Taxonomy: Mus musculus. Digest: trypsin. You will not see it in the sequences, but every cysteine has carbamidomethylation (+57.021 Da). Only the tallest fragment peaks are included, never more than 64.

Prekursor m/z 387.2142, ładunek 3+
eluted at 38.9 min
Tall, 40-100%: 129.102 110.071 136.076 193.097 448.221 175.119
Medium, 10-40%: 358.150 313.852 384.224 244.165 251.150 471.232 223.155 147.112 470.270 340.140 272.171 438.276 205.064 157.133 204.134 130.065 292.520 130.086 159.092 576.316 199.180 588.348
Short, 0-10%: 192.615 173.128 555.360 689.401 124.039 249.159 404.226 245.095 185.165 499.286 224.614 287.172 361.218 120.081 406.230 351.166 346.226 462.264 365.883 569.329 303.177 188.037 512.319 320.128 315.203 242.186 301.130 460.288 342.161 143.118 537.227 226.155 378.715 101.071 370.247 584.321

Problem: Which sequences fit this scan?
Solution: GYHLLKPM[Oxidation]GK (confidence 99%)

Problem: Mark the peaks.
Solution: imm. H = 110.071, y1-H2O = 129.102, y1-NH3 = 130.086, imm. Y = 136.076, y1 = 147.112, y4-CH4SO^2 = 192.615, a2 = 193.097, y2 = 204.134, y4^2 = 224.614, y3-CH4SO = 287.172, y8^3 = 313.852, b3-H2O = 340.140, y3 = 351.166, b3 = 358.150, prec-CH4SO^3 = 365.883, y4-CH4SO = 384.224, y8-CH4SO^2 = 438.276, y4 = 448.221, y8^2 = 470.270, b4 = 471.232, y5-CH4SO = 512.319, y5 = 576.316, b5 = 584.321, y6 = 689.401